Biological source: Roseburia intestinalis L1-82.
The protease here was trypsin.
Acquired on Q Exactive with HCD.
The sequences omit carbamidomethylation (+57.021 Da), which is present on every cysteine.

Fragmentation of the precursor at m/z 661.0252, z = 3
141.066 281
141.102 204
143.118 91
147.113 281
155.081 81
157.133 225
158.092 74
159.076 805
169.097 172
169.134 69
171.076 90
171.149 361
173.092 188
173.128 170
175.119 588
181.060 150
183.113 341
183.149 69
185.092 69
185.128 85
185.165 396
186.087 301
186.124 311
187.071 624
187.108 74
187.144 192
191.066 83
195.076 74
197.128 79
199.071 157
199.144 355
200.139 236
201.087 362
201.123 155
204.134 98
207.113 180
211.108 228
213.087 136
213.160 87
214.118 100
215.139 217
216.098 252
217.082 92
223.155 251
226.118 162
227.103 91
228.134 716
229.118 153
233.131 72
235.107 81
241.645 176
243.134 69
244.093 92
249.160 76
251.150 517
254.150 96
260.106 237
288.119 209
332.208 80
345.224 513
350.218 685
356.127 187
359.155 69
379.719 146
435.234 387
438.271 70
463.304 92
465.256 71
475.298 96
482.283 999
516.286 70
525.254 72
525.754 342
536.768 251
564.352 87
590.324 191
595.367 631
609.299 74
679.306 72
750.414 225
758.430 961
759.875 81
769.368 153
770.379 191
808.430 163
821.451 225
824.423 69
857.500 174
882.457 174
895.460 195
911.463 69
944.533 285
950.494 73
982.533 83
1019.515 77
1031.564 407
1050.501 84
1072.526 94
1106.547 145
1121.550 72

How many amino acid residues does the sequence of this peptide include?
The peptide has 18 residues.

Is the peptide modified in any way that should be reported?
No modifications to list.

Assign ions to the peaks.
158.092,y1-NH3
175.119,y1
185.165,a2
213.160,b2
233.131,y4-NH3++
241.645,y4++
288.119,int TGE
332.208,b3-H2O
345.224,y3
350.218,b3
359.155,int TGEA
379.719,y6++
463.304,b4
465.256,y4-NH3
482.283,y4
516.286,y9++
564.352,b5
595.367,y5
750.414,b7
758.430,y6
759.875,y14++
821.451,b8
857.500,y7
944.533,y8
950.494,b9
1019.515,b10-H2O
1031.564,y9
1106.547,b11-H2O

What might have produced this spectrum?
VLHLTGEAESSVYIHGIR (confidence 99%)

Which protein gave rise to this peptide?
Uncharacterized protein (RIL182_01491, C7GF11), residues 194 to 211.

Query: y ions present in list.
y1, y3, y4, y5, y6, y7, y8, y9 and y14.

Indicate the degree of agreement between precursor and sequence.
The computed m/z is 661.0216; the error is therefore +5.5 ppm.